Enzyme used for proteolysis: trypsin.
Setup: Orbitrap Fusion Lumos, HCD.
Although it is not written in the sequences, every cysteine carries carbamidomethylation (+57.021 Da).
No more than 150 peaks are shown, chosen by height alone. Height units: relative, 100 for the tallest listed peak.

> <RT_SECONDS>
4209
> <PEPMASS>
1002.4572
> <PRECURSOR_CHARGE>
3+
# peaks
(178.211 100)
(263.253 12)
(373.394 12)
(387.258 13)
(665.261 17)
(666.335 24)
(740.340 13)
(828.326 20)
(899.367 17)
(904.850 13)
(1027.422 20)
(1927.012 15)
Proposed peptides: {"NHAVLMPDADLDNAVSALMGAAYGSCGER": "tentative"}
Precursor neutral mass: 3004.350 Da
Marked peaks: 665.261 y6, 666.335 b6, 828.326 y7, 899.367 y8, 1027.422 y10